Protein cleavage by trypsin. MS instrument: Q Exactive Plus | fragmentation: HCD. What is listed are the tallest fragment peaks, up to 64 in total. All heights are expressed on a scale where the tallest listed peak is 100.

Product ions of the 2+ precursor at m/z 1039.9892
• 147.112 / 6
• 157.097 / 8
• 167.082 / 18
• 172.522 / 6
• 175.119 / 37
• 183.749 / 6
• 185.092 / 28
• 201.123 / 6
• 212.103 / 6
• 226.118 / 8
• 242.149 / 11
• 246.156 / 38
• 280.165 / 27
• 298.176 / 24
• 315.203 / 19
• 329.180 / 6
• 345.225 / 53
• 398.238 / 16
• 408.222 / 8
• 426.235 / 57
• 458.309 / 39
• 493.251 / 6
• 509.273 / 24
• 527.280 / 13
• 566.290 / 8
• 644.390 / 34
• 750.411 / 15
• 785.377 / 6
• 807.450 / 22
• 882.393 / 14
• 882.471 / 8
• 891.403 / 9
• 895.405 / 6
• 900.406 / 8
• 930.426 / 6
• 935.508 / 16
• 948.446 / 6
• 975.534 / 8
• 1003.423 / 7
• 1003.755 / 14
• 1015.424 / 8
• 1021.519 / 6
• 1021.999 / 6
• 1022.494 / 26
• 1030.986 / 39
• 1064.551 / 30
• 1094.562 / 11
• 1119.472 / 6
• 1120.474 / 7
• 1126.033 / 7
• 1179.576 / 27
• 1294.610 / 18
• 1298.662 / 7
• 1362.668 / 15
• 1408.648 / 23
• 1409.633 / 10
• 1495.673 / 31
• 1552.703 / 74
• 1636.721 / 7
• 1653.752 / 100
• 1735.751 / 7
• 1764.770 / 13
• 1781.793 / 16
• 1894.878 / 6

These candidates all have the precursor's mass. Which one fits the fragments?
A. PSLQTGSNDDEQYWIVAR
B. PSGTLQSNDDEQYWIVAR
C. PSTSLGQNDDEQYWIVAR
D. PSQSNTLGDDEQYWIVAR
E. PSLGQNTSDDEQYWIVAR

A. Count the b and y ions that match: 24 for A, 17 for B, 16 for C, 15 for D and 18 for E.

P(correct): 99%
Annotated peaks:
- 175.119: y1 +R
- 246.156: y2 +A
- 345.225: y3 +V
- 458.309: y4 +I
- 644.390: y5 +W
- 807.450: y6 +Y
- 935.508: y7 +Q
- 1064.551: y8 +E
- 1179.576: y9 +D
- 1294.610: y10 +D
- 1408.648: y11 +N
- 1495.673: y12 +S
- 1552.703: y13 +G
- 1653.752: y14 +T
- 1781.793: y15 +Q
- 891.403: y15(2+)
- 1894.878: y16 +L
- 185.092: b2 +PS
- 298.176: b3 +L
- 426.235: b4 +Q
- 527.280: b5 +T
- 785.377: b8 +GSN
- 900.406: b9 +D
- 1015.424: b10 +D
- 1636.721: y14-NH3
- 1764.770: y15-NH3
- 167.082: b2-H2O
- 280.165: b3-H2O
- 408.222: b4-H2O
- 509.273: b5-H2O
- 566.290: b6-H2O
- 882.393: b9-H2O
- 157.097: a2
- 398.238: a4
- 1030.986: prec-H2O(2+)
- 201.123: int SL
- 242.149: int LQ
- 329.180: int SLQ